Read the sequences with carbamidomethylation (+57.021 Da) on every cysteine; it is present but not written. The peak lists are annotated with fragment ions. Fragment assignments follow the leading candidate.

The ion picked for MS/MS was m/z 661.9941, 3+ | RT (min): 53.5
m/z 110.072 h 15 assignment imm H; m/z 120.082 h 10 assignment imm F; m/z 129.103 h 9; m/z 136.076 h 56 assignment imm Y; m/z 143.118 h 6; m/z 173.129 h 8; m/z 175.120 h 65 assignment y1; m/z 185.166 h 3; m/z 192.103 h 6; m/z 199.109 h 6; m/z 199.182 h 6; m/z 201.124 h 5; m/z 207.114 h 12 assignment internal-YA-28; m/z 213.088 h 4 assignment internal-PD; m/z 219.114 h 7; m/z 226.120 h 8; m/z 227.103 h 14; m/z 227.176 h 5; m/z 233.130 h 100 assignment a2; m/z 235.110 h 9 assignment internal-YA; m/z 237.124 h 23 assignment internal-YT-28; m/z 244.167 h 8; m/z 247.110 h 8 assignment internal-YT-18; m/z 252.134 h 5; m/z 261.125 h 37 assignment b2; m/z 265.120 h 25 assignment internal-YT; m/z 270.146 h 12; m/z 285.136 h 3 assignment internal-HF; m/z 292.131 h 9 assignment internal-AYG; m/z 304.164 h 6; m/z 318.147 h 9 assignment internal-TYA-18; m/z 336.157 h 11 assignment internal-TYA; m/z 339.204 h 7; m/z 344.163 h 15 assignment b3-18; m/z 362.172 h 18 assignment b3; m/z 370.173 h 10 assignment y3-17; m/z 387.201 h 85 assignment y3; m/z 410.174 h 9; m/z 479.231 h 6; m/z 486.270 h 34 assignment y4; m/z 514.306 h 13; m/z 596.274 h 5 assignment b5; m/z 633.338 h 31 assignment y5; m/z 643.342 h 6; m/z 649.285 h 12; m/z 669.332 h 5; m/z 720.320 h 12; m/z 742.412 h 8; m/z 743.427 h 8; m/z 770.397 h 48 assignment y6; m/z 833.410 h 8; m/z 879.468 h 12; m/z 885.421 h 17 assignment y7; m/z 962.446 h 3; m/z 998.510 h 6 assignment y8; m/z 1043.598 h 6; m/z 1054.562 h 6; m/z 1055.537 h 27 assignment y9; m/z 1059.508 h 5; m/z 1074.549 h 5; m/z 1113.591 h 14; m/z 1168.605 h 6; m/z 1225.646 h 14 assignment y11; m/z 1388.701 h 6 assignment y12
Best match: PYTYAYGLGLN(+0.98)HFVPDR
Conf.: confident
Chemical formula: C94H130N22O26
Precursor mass error: +3.9 ppm
Bonds covered: 12 of 16
Protein's organism: Homo sapiens

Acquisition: The sample material stems from Homo sapiens. Protease for the digest: trypsin. The spectra were recorded with HCD fragmentation.